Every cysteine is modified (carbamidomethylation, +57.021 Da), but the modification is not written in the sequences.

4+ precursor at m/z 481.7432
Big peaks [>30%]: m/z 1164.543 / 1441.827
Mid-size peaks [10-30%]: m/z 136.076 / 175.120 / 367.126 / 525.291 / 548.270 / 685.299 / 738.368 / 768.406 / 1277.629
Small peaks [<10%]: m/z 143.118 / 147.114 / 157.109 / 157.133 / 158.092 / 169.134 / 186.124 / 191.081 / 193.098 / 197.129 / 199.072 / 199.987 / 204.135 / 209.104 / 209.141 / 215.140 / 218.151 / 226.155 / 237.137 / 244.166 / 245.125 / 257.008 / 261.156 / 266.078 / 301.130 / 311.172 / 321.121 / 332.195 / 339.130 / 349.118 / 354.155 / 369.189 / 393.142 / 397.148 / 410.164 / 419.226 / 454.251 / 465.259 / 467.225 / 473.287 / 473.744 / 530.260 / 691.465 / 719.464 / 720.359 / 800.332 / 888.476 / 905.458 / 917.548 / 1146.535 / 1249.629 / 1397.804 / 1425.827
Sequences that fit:
- RPGAGETVHGSDLVESAGGK (almost certain)
Modifications: none
Calculated mass: 1922.9446 Da
Error: -0.5 ppm
Explained intensity: 34%
Bonds covered: 10 of 19
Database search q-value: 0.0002
Organism: Streptomyces rimosus
Neutral mass: 1922.944 Da
Ion assignments: 147.11 = y1, 186.12 = y2-H2O, 204.14 = y2, 237.14 = b2-NH3, 261.16 = y3, 332.20 = y4, 397.15 = internal-HGSD, 419.23 = y5, 467.23 = internal-ETVH, 530.26 = y6-H2O, 548.27 = y6, 768.41 = b8, 905.46 = b9, 1146.54 = b12-H2O, 1164.54 = b12, 1249.63 = a13, 1277.63 = b13

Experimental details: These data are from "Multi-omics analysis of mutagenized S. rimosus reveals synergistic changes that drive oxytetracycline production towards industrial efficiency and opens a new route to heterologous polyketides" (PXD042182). Species sampled: Streptomyces rimosus subsp. rimosus. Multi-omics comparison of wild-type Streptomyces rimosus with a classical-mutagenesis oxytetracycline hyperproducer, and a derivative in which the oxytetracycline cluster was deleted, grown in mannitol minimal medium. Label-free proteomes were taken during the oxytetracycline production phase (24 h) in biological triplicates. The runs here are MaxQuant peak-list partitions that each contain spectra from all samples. Sample conditions: material: cells. The protease here was trypsin. The peptides were measured on Q Exactive HF. The software merged each recognised isotope cluster into one peak at charge 1.